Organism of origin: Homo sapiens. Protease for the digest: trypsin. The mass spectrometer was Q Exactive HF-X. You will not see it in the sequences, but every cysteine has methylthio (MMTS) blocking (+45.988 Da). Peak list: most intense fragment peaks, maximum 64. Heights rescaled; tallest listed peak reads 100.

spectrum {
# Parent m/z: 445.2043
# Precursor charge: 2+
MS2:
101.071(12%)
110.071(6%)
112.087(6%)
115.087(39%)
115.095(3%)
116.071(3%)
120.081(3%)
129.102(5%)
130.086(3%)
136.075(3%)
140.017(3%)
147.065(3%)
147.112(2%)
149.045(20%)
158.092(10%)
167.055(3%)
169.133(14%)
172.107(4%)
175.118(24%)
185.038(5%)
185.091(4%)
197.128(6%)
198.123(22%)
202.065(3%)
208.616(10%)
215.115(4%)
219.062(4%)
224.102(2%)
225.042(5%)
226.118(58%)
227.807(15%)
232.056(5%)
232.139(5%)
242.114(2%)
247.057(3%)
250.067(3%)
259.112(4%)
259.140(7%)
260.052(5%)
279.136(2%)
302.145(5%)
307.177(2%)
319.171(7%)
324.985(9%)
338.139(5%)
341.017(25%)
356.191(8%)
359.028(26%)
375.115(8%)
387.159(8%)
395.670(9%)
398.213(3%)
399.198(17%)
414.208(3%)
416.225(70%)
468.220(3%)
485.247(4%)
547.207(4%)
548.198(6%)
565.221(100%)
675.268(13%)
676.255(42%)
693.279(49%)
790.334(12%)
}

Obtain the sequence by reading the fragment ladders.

With m/z 445.2043 and charge 2+, the precursor has a neutral mass of 888.394 Da.

y ions in order from the C-terminus, measured from water plus a proton (19.018):
y1 175.118: +156.100 = R
y2 232.139: +57.021 = G
y3 319.171: +87.032 = S
y4 416.225: +97.054 = P
y5 565.221: +148.996 = C(+45.99)
y6 693.279: +128.058 = Q
y7 790.334: +97.055 = P
Subtracting the last y ion from MH+: 99.07 = V

The peptide in the match is VPQCPSGR, at 888.395 Da by calculation.

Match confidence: 99%
Ions assigned: 565.221: y5, 416.225: y4, 226.118: int. PQ, 693.279: y6, 676.255: y6-NH3, 175.118: y1, 198.123: int. PQ-CO, 399.198: y4-NH3, 169.133: a2, 675.268: y6-H2O, 101.071: Imm-Q, 790.334: y7, 158.092: y1-NH3, 208.616: y4^2+, 395.670: y7^2+, 387.159: y7-NH3^2+, 375.115: int. PQC, 319.171: y3, 548.198: y5-NH3, 197.128: b2, 112.087: Imm-R-NH3, 338.139: y6-H2O^2+, 302.145: y3-NH3, 232.139: y2, 547.207: y5-H2O, 185.091: int. PS, 219.062: int. CP-CO, 215.115: y2-NH3, 398.213: y4-H2O, 247.057: int. CP, 307.177: b3-H2O, 224.102: int. PSG-H2O, 242.114: int. PSG